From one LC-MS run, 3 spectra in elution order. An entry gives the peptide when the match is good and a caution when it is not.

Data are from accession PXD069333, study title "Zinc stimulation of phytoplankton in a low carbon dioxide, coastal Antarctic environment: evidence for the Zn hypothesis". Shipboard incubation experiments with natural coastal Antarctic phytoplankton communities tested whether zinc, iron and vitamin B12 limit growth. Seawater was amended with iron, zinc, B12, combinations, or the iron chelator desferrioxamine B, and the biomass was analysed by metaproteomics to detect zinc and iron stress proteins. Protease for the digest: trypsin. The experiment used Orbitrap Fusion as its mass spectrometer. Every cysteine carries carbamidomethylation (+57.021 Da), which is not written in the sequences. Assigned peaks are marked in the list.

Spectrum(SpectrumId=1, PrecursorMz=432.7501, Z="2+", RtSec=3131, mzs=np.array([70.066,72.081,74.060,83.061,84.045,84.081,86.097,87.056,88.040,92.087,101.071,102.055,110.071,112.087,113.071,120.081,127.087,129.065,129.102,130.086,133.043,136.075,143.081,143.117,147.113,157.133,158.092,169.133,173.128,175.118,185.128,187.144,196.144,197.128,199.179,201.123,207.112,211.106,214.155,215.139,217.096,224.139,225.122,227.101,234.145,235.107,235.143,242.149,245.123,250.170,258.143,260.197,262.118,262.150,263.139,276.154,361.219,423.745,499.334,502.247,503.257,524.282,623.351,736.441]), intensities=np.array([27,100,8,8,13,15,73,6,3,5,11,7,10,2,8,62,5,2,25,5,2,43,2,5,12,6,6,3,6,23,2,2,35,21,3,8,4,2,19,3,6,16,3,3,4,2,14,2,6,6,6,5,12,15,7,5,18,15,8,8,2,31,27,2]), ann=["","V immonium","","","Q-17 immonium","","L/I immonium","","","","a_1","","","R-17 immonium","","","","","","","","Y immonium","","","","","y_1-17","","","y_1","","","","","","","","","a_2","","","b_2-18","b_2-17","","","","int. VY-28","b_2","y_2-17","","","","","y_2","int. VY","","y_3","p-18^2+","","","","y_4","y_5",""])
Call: QLVYVSR
ID confidence: 95%
Modified residues: none
Monoisotopic mass: 863.4865 Da
Error: -1.0 ppm
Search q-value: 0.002
Precursor neutral mass: 863.486 Da

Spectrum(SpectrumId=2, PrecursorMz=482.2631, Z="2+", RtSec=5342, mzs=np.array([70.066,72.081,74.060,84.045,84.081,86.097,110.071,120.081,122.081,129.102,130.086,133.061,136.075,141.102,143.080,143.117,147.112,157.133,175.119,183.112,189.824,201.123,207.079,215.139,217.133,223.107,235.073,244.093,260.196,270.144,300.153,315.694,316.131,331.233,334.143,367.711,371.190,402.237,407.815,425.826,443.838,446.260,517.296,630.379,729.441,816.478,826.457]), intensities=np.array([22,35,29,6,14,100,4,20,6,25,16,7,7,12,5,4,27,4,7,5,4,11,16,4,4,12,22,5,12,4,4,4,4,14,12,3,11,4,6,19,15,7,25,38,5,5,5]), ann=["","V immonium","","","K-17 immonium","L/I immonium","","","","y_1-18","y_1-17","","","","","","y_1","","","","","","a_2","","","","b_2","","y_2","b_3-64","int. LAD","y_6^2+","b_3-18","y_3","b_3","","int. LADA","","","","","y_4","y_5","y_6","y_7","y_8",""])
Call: M[+15.9949]SVLADALK
ID confidence: 99%
Modified residues: oxidation on M1
Monoisotopic mass: 962.5107 Da
Error: +1.0 ppm
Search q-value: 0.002
Precursor neutral mass: 962.512 Da

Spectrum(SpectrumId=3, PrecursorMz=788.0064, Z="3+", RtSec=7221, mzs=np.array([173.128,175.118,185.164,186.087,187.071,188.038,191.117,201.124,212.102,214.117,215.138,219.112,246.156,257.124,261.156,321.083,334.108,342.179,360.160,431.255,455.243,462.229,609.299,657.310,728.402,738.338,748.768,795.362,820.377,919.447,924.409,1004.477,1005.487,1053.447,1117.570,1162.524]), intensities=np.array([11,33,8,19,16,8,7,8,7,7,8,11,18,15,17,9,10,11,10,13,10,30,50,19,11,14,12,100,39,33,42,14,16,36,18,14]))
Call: unidentified
Precursor neutral mass: 2360.997 Da